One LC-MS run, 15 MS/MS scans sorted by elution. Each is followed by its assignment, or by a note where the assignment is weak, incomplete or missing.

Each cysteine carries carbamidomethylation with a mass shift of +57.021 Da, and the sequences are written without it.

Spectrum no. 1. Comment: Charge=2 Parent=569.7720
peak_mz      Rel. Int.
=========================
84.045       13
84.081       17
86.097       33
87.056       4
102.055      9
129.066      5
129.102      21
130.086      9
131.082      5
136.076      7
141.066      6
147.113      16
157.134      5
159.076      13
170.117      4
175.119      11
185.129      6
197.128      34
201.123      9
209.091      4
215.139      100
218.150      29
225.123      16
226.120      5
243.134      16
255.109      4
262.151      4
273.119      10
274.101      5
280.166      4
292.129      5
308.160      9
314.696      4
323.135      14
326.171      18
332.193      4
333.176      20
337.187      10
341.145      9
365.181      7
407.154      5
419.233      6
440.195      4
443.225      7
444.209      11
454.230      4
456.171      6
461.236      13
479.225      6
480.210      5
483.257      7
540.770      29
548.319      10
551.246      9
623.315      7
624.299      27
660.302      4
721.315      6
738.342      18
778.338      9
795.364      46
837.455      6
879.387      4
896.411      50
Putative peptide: ELTGNYQN(+0.98)AK (strong)
Explained intensity: 71%; Backbone bonds with an ion: 8 of 9; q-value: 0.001; Species: Segatella baroniae; Precursor neutral mass: 1137.529 Da
Peak assignments:
  84.05 immonium E-H2O
  84.08 immonium K-NH3
  86.10 immonium L/I
  87.06 immonium N
  102.06 a1
  129.10 y1-H2O
  130.09 y1-NH3
  131.08 int TG-CO
  136.08 immonium Y
  141.07 int TG-H2O
  147.11 y1
  159.08 int TG
  201.12 y2-NH3
  215.14 a2
  218.15 y2
  225.12 b2-H2O
  243.13 b2
  255.11 int TGN-H2O
  273.12 int TGN
  292.13 int YQ
  326.17 b3-H2O
  333.18 y3
  407.15 int YQN(+0.98)
  440.20 y8-NH3++
  443.23 y4-H2O
  444.21 y4-NH3
  461.24 y4
  624.30 y5
  660.30 b6-H2O
  721.32 y6-NH3
  738.34 y6
  778.34 y7-NH3
  795.36 y7
  879.39 y8-NH3
  896.41 y8

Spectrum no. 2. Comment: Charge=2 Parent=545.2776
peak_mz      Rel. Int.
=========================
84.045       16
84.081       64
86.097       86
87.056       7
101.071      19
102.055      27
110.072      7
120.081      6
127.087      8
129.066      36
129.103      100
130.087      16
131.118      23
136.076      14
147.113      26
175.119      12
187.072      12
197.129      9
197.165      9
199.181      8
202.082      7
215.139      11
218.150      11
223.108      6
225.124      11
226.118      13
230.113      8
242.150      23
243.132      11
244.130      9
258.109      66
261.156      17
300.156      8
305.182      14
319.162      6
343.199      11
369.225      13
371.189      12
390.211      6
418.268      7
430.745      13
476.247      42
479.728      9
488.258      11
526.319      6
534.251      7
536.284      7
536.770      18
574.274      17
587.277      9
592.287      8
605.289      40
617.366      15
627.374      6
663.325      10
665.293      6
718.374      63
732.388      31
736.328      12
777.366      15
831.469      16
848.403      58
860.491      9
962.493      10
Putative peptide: AGEILESQNK isolated at M+1 (strong)
Explained intensity: 56%; Backbone bonds with an ion: 7 of 9; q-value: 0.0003; Species: Segatella baroniae; Precursor neutral mass: 1088.541 Da (M+1 peak)
Peak assignments:
  84.05 immonium E-H2O
  84.08 immonium K-NH3
  86.10 immonium L/I
  87.06 immonium N
  101.07 a2
  102.06 immonium E
  129.07 b2
  129.10 y1-H2O
  130.09 y1-NH3
  147.11 y1
  230.11 a3
  244.13 y2-NH3
  258.11 b3
  261.16 y2
  300.16 int GEI
  343.20 a4
  371.19 b4
  476.25 y4
  587.28 y5-H2O
  605.29 y5
  718.37 y6

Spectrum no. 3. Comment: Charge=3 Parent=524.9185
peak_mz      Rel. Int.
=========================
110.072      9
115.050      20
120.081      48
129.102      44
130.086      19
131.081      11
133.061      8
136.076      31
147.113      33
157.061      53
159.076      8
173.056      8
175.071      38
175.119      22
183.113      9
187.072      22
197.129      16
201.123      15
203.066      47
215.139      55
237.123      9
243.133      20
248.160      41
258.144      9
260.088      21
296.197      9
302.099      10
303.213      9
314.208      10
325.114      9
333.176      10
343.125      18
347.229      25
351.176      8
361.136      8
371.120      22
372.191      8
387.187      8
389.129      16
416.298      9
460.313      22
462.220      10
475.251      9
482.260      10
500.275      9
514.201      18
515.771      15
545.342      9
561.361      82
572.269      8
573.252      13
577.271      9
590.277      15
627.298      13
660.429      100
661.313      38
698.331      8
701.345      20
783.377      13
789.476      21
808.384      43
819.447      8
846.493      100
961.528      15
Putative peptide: HFDNIAATPEAQEK isolated at M+2 (moderate)
Precursor neutral mass: 1571.734 Da (M+2 peak)
Peak assignments:
  110.07 immonium H
  120.08 immonium F
  129.10 y1-H2O
  130.09 y1-NH3
  147.11 y1
  258.14 y2-H2O
  351.18 y6++
  387.19 y3-NH3
  475.25 y4
  514.20 b4
  627.30 b5
  698.33 b6
  701.35 y6

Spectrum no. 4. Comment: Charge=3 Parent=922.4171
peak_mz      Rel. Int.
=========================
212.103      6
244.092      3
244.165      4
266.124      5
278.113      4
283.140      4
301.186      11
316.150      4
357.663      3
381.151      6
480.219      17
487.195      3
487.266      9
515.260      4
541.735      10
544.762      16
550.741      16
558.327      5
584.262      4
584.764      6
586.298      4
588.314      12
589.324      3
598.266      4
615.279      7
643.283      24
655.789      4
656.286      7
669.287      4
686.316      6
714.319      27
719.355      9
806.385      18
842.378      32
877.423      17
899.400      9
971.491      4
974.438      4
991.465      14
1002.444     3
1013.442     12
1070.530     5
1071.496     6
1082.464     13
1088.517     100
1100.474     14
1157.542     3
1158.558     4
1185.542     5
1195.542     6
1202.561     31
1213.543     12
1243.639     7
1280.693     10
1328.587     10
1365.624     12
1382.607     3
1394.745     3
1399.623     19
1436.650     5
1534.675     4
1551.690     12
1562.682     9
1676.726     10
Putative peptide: HQDVYAQGNSIDAYNPNASMTWGPK isolated at M+1 (very strong)
Explained intensity: 84%; Backbone bonds with an ion: 22 of 24; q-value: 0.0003; Species: Segatella baroniae; Precursor neutral mass: 2764.229 Da (M+1 peak)
Peak assignments:
  212.10 int NP
  244.09 int QD
  244.17 y2
  266.12 b2
  278.11 int YN
  283.14 int PNA
  301.19 y3
  316.15 int SID
  357.66 b6++
  381.15 b3
  480.22 b4
  487.27 y4
  541.74 b10-H2O++
  544.76 y10++
  550.74 b10++
  588.31 y5
  643.28 b5
  655.79 b12-H2O++
  656.29 b12-NH3++
  714.32 b6
  719.36 y6
  806.39 y7
  842.38 b7
  877.42 y8
  899.40 b8
  974.44 y9-NH3
  991.47 y9
  1013.44 b9
  1071.50 y10-NH3
  1082.46 b10-H2O
  1088.52 y10
  1100.47 b10
  1185.54 y11-NH3
  1195.54 b11-H2O
  1202.56 y11
  1328.59 b12
  1365.62 y12
  1382.61 b13-NH3
  1399.62 b13
  1436.65 y13
  1551.69 y14
  1562.68 b14
  1676.73 b15

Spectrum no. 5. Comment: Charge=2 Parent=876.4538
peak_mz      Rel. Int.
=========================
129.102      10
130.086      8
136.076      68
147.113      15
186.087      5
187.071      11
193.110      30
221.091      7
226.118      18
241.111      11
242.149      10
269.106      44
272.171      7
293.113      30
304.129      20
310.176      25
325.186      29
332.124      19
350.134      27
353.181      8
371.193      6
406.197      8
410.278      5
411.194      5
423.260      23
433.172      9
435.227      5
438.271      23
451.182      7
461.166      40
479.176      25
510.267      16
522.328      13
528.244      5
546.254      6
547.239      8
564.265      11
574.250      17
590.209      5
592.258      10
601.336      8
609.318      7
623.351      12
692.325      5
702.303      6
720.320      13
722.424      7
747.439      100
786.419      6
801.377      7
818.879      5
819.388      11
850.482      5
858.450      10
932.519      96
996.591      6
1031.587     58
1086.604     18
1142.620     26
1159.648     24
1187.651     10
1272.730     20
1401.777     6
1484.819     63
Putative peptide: EGYELQVGQPQVIYK isolated at M+1 (very strong)
Explained intensity: 72%; Backbone bonds with an ion: 11 of 14; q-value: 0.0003; Species: Segatella baroniae; Precursor neutral mass: 1750.893 Da (M+1 peak)
Peak assignments:
  129.10 y1-H2O
  130.09 y1-NH3
  136.08 immonium Y
  147.11 y1
  186.09 int GQ
  187.07 b2
  221.09 int GY
  226.12 int QP
  242.15 int LQ
  293.11 int YE
  310.18 y2
  325.19 int PQV
  332.12 b3-H2O
  350.13 b3
  353.18 int ELQ-H2O
  371.19 int ELQ
  406.20 int YEL
  423.26 y3
  438.27 int PQVI
  451.18 a4
  461.17 b4-H2O
  479.18 b4
  522.33 y4
  564.27 a5
  574.25 b5-H2O
  592.26 b5
  601.34 int PQVIY
  692.33 a6
  702.30 b6-H2O
  720.32 b6
  747.44 y6
  801.38 b7-H2O
  819.39 b7
  932.52 y8
  1031.59 y9
  1142.62 y10-NH3
  1159.65 y10
  1272.73 y11
  1401.78 y12

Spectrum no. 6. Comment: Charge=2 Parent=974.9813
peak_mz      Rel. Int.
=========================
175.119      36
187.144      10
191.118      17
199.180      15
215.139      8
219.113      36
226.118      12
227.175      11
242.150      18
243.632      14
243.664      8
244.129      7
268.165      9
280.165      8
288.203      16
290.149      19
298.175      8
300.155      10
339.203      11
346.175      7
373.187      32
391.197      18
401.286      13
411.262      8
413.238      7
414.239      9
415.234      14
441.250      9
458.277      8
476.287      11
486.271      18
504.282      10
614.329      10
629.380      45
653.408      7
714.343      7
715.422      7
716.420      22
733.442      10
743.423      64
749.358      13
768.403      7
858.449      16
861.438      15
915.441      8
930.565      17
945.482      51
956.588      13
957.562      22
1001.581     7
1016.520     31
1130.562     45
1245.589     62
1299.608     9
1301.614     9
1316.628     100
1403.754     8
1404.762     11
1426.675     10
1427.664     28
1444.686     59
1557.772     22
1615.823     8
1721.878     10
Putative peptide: FAATLQADNASDNPMLIR isolated at M+1 (very strong)
Explained intensity: 72%; Backbone bonds with an ion: 15 of 17; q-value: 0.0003; Species: Segatella baroniae; Precursor neutral mass: 1947.948 Da (M+1 peak)
Peak assignments:
  175.12 y1
  187.14 int TL-CO
  191.12 a2
  199.18 int LI-CO
  215.14 int TL
  219.11 b2
  226.12 int AAT-H2O
  227.18 int LI
  242.15 int LQ
  244.13 int AAT
  288.20 y2
  290.15 b3
  373.19 b4-H2O
  391.20 b4
  401.29 y3
  476.29 a5
  486.27 b5-H2O
  504.28 b5
  614.33 b6-H2O
  629.38 y5
  743.42 y6
  858.45 y7
  945.48 y8
  1016.52 y9
  1130.56 y10
  1245.59 y11
  1299.61 y12-NH3
  1316.63 y12
  1426.68 y13-H2O
  1427.66 y13-NH3
  1444.69 y13
  1557.77 y14

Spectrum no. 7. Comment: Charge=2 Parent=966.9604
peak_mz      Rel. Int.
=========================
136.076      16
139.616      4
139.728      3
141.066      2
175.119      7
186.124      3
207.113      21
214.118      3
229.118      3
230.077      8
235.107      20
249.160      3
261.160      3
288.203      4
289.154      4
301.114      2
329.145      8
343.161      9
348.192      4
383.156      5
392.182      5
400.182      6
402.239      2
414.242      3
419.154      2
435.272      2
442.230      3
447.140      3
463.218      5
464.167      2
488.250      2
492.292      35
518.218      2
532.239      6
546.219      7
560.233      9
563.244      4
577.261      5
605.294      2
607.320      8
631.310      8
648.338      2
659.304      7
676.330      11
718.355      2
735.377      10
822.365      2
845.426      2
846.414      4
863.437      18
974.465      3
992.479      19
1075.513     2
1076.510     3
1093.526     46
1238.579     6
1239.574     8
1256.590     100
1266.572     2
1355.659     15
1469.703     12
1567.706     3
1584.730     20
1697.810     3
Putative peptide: AYIDNVYTEQQDGFLR isolated at M+1 (very strong)
Explained intensity: 87%; Backbone bonds with an ion: 14 of 15; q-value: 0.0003; Species: Segatella baroniae; Precursor neutral mass: 1931.906 Da (M+1 peak)
Peak assignments:
  136.08 immonium Y
  175.12 y1
  186.12 int NV-CO
  207.11 a2
  214.12 int NV
  229.12 int ID
  230.08 int DN
  235.11 b2
  261.16 int FL
  288.20 y2
  301.11 int QDG
  329.15 int DNV
  343.16 int IDN
  348.19 b3
  392.18 int YID
  435.27 y3
  442.23 int IDNV
  463.22 b4
  492.29 y4
  560.23 b5-NH3
  577.26 b5
  607.32 y5
  648.34 a6
  659.30 b6-NH3
  676.33 b6
  718.36 y6-NH3
  735.38 y6
  822.37 b7-NH3
  845.43 y7-H2O
  846.41 y7-NH3
  863.44 y7
  974.47 y8-H2O
  992.48 y8
  1075.51 y9-H2O
  1076.51 y9-NH3
  1093.53 y9
  1238.58 y10-H2O
  1239.57 y10-NH3
  1256.59 y10
  1355.66 y11
  1469.70 y12
  1567.71 y13-NH3
  1584.73 y13
  1697.81 y14

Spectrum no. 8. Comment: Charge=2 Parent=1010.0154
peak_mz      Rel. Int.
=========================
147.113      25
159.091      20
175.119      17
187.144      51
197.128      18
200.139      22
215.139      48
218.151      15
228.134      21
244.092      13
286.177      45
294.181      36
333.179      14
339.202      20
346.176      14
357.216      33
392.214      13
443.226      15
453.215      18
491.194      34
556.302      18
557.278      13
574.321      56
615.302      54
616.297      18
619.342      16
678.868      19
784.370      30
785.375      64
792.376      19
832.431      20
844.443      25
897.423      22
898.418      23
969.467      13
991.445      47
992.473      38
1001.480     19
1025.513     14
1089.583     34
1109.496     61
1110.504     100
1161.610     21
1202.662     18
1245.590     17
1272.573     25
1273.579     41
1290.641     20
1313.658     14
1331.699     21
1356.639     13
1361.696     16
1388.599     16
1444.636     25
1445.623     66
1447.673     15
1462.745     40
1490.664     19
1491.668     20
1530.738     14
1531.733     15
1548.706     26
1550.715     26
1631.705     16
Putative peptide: LSQNITAEATDAALNISTGK isolated at M+1 (moderate) or LSQN(+0.98)ITAEATDAALNISTGK (very weak)
Species: Segatella baroniae; Precursor neutral mass: 2018.016 Da (M+1 peak)
Peak assignments (top candidate):
  147.11 y1
  392.21 y4
  443.23 b4
  556.30 b5
  619.34 y6
  1161.61 y12
  1290.64 y13
  1361.70 y14
  1462.75 y15

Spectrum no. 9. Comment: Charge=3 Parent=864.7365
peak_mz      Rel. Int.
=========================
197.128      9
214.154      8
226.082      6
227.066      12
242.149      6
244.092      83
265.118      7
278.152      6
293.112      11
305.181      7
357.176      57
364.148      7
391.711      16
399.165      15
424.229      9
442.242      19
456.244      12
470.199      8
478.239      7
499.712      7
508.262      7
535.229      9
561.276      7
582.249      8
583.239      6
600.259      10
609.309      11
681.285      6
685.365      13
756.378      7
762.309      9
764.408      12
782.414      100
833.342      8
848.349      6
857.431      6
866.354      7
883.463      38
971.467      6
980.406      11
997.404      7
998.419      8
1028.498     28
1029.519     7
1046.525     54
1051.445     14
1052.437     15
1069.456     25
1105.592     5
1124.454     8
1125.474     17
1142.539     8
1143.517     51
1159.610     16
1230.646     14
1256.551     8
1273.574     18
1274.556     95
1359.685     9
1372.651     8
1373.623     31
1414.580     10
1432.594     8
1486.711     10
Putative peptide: QLEDNPWDAYEAIYTPGSVHTGK isolated at M+1 (very strong)
Explained intensity: 47%; Backbone bonds with an ion: 13 of 22; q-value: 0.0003; Species: Segatella baroniae; Precursor neutral mass: 2591.188 Da (M+1 peak)
Peak assignments:
  214.15 a2
  242.15 b2
  265.12 int YT
  293.11 int YE
  305.18 y3
  364.15 int AYE
  391.71 y8++
  399.17 int PWD
  424.23 y4-H2O
  442.24 y4
  470.20 int PWDA
  478.24 int PGSVH
  582.25 b5-H2O
  583.24 b5-NH3
  600.26 b5
  685.37 y7
  762.31 int PWDAYE
  764.41 y8-H2O
  782.41 y8
  883.46 y9
  980.41 b8-H2O
  998.42 b8
  1046.53 y10
  1051.45 b9-H2O
  1052.44 b9-NH3
  1069.46 b9
  1159.61 y11
  1230.65 y12
  1359.69 y13
  1414.58 b12-H2O
  1432.59 b12

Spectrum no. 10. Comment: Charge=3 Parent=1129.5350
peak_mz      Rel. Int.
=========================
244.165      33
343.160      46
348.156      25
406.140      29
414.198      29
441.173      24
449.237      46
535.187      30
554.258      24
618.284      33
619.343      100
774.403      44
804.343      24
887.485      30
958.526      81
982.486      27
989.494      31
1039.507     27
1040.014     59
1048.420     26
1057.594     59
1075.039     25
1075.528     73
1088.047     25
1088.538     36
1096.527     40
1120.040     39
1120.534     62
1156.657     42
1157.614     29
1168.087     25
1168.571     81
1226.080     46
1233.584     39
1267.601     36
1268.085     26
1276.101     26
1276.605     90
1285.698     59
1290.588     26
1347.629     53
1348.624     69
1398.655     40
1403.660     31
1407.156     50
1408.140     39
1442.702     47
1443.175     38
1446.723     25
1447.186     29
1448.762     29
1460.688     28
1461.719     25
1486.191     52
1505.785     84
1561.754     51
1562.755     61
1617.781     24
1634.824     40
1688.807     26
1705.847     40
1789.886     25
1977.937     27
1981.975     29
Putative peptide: IDNASANFTDWATSTN(+0.98)ITINHNTFDGIGSSAK isolated at M+2 (moderate) or IDNASANFTDWATSTNITIN(+0.98)HNTFDGIGSSAK isolated at M+2 (very weak)
Species: Segatella baroniae; Precursor neutral mass: 3385.583 Da (M+2 peak)
Peak assignments (top candidate):
  343.16 b3
  414.20 b4
  449.24 y5
  554.26 b6-H2O
  619.34 y7
  982.49 y10
  989.49 y19++
  1040.01 y20++
  1075.53 y21++
  1096.53 y11
  1168.57 y22++
  1226.08 y23++
  1233.58 y12
  1267.60 y24-H2O++
  1268.09 y24-NH3++
  1276.61 y24++
  1347.63 y13
  1348.62 y13 13C
  1398.66 y26-NH3++
  1407.16 y26++
  1442.70 y27++
  1460.69 y14
  1486.19 y28++
  1561.75 y15
  1562.76 y15 13C
  1789.89 y17
  1977.94 y19

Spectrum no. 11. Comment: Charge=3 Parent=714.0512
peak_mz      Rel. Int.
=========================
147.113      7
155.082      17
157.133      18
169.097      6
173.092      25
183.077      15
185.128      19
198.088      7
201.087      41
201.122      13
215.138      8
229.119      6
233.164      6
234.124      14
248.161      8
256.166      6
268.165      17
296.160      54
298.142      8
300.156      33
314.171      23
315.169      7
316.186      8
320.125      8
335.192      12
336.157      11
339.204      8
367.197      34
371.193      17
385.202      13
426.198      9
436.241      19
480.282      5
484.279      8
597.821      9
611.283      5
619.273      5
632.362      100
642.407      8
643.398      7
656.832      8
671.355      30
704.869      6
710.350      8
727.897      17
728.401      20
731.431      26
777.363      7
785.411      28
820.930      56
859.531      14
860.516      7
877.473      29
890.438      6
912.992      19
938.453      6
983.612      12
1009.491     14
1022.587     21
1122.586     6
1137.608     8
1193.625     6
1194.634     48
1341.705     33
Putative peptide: EALAIADIFGDYKVPVTSTK isolated at M+2 (very strong)
Explained intensity: 76%; Backbone bonds with an ion: 17 of 19; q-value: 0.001; Species: Segatella baroniae; Precursor neutral mass: 2139.132 Da (M+2 peak)
Peak assignments:
  147.11 y1
  157.13 int AL-CO
  173.09 a2
  183.08 b2-H2O
  185.13 int AL
  201.09 b2
  201.12 int VT
  229.12 int DI
  248.16 y2
  256.17 int ALA
  296.16 b3-H2O
  300.16 int IAD
  314.17 b3
  320.13 int FGD
  335.19 y3
  367.20 b4-H2O
  371.19 int AIAD
  436.24 y4
  480.28 b5-H2O
  597.82 y11++
  632.36 y6
  671.36 y12++
  727.90 y13++
  728.40 y13++ 13C
  731.43 y7
  785.41 y14++
  820.93 y15++
  859.53 y8
  877.47 y16++
  912.99 y17++
  1022.59 y9
  1137.61 y10
  1194.63 y11
  1341.71 y12

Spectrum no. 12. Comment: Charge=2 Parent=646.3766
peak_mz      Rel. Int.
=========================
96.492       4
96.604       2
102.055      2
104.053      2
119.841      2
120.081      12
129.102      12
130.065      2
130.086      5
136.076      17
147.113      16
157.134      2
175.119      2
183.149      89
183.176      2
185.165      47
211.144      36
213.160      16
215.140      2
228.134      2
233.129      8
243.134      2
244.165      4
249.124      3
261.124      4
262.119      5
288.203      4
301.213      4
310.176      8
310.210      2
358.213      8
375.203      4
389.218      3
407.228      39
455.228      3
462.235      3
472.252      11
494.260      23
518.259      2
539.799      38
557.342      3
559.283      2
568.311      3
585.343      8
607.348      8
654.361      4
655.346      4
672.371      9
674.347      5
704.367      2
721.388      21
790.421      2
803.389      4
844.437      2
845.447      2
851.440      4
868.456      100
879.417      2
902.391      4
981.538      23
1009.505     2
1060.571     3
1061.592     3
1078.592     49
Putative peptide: VLPIFNLSPYK isolated at M+1 (very strong)
Explained intensity: 87%; Backbone bonds with an ion: 9 of 10; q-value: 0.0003; Species: Segatella baroniae; Precursor neutral mass: 1290.739 Da (M+1 peak)
Peak assignments:
  120.08 immonium F
  129.10 y1-H2O
  130.09 y1-NH3
  136.08 immonium Y
  147.11 y1
  183.15 int LP-CO
  185.17 a2
  211.14 int LP
  213.16 b2
  228.13 int NL
  233.13 int PY-CO
  261.12 int PY
  262.12 int FN
  310.18 y2
  310.21 b3
  358.21 int PIF
  375.20 int IFN
  389.22 y3-H2O
  407.23 y3
  462.24 int FNLS
  472.25 int PIFN
  494.26 y4
  539.80 y9++
  585.34 int PIFNL
  607.35 y5
  672.37 int PIFNLS
  704.37 y6-NH3
  721.39 y6
  868.46 y7
  981.54 y8
  1078.59 y9

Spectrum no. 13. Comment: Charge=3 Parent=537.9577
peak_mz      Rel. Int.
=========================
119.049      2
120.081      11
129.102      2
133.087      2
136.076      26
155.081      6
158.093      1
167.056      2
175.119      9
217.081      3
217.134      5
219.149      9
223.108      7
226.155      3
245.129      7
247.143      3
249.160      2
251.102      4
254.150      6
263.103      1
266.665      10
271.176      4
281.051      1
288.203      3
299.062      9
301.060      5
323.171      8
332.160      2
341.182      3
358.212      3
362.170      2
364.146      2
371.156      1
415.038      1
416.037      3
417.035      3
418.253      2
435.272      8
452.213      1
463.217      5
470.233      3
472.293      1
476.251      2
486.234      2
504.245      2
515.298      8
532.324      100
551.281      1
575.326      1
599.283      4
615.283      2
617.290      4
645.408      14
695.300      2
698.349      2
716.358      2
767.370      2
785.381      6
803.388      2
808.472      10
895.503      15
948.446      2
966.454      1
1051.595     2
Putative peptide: VFDTPGVSYIPFIR isolated at M+1 (very strong)
Explained intensity: 83%; Backbone bonds with an ion: 12 of 13; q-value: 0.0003; Species: Segatella baroniae; Precursor neutral mass: 1610.851 Da (M+1 peak)
Peak assignments:
  120.08 immonium F
  136.08 immonium Y
  155.08 int PG
  158.09 y1-NH3
  175.12 y1
  217.08 int DT
  217.13 int PF-CO
  219.15 a2
  223.11 int SY-CO
  245.13 int PF
  247.14 b2
  251.10 int SY
  254.15 int PGV
  263.10 int FD
  266.67 y4++
  271.18 y2-NH3
  288.20 y2
  341.18 int PGVS
  358.21 int IPF
  362.17 b3
  371.16 int DTPG
  435.27 y3
  463.22 b4
  504.25 int PGVSY
  515.30 y4-NH3
  532.32 y4
  599.28 b6-H2O
  617.29 b6
  645.41 y5
  698.35 b7-H2O
  716.36 b7
  785.38 b8-H2O
  803.39 b8
  808.47 y6
  895.50 y7
  948.45 b9-H2O
  966.45 b9
  1051.60 y9

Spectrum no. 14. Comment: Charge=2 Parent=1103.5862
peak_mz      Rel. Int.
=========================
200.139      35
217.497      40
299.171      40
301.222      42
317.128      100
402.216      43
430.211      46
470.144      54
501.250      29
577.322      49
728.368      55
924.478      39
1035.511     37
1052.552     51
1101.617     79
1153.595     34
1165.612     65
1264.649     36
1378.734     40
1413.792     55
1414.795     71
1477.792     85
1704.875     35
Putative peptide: MANIAQVVNVLQSM(+15.99)ILTDTK isolated at M+1 (strong)
Explained intensity: 75%; Backbone bonds with an ion: 8 of 19; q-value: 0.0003; Species: Segatella baroniae; Precursor neutral mass: 2205.158 Da (M+1 peak)
Peak assignments:
  299.17 int ANI
  317.13 b3
  402.22 a4
  430.21 b4
  501.25 b5
  577.32 y5
  728.37 b7
  924.48 y8
  1035.51 y9-NH3
  1101.62 y10-CH4SO
  1165.61 y10
  1264.65 b12-NH3
  1378.73 y12
  1413.79 y13-CH4SO
  1414.80 y13-CH4SO 13C
  1477.79 y13

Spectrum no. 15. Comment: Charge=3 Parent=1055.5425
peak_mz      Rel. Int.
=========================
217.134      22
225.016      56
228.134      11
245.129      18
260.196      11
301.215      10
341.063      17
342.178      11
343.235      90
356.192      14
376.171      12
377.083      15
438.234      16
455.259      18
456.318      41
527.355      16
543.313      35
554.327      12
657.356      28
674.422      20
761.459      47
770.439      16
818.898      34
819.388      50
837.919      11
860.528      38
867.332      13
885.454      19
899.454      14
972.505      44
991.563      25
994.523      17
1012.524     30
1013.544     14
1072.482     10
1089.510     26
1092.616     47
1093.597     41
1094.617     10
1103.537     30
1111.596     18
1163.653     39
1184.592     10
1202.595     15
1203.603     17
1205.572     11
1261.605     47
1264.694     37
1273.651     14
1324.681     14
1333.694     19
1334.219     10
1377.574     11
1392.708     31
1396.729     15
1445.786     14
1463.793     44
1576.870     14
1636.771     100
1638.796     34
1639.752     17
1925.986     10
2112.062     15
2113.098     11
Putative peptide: SLTASNDPLIVLDGIPFM(+15.99)GTMSDINPADIK isolated at M+3 (strong)
Explained intensity: 18%; Backbone bonds with an ion: 10 of 29; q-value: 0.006; Species: Segatella baroniae; Precursor neutral mass: 3163.606 Da (M+3 peak)
Peak assignments:
  260.20 y2
  543.31 y5
  657.36 y6
  770.44 y7
  972.51 y9
  994.52 b10-H2O
  1012.52 b10
  1103.54 y10
  1111.60 b11
  1261.61 y12
  1396.73 b14

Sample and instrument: The sample is from Segatella baroniae B14. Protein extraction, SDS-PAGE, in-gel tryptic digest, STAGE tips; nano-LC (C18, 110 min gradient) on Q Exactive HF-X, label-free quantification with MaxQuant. Experimental condition: strain: B14; material: cells; medium: M2-B. The proteins were cleaved with trypsin. Fragmented by HCD.